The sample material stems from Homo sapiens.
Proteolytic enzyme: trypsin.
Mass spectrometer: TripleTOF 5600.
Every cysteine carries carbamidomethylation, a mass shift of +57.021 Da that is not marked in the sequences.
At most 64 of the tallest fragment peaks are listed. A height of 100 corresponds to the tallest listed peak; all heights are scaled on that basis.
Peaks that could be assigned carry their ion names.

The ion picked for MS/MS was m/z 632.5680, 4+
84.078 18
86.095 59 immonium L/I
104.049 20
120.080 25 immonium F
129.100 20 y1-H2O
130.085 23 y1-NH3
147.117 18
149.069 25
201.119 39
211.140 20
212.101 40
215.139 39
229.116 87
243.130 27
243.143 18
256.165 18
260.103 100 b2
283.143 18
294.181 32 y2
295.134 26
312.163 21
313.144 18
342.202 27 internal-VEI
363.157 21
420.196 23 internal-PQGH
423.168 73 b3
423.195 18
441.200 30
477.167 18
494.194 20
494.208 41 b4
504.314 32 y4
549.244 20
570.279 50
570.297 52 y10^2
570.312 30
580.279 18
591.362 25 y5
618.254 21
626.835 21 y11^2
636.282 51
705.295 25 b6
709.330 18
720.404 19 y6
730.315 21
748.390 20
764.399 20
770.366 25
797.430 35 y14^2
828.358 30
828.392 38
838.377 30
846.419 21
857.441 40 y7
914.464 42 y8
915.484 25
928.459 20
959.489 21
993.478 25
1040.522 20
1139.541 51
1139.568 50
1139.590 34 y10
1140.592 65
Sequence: MQYAPNTQVEILPQGHESPIFK
Match confidence: near certain
Competing matches: none close
Chemical formula: C114H175N29O34S | Calculated monoisotopic mass: 2526.2577 Da | Mass error: -5.8 ppm | Bond coverage: 13 of 21 | Protein's organism: Homo sapiens | Measured neutral mass: 2526.243 Da | Residues the ladder does not order: M1-Q2, P5-N6, T7-Q8, V9-I11, P13-Q14, P19-I20, F21-K22